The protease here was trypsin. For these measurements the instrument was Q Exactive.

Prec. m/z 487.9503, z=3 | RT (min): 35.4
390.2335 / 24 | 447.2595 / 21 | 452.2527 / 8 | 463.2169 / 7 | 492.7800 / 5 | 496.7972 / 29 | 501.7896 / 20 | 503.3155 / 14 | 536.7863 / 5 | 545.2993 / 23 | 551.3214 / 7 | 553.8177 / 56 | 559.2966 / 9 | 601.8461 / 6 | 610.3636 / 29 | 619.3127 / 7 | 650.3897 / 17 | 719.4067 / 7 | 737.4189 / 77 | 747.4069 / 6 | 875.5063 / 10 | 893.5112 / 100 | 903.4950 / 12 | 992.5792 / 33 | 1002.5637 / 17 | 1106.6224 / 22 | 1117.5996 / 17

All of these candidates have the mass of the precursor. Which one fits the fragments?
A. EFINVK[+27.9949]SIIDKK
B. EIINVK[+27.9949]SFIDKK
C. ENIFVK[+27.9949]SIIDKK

Result: B, EIINVK[+27.9949]SFIDKK.

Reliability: 0.90
Annotation: [(390.2335, "y3"), (447.2595, "y7(2+)"), (452.2527, "b4-H2O"), (463.2169, "internal SFID"), (496.7972, "y8(2+)"), (503.3155, "y4"), (545.2993, "y9-NH3(2+)"), (551.3214, "b5-H2O"), (553.8177, "y9(2+)"), (601.8461, "y10-NH3(2+)"), (610.3636, "y10(2+)"), (650.3897, "y5"), (719.4067, "y6-H2O"), (737.4189, "y6"), (875.5063, "y7-H2O"), (893.5112, "y7"), (992.5792, "y8"), (1106.6224, "y9")]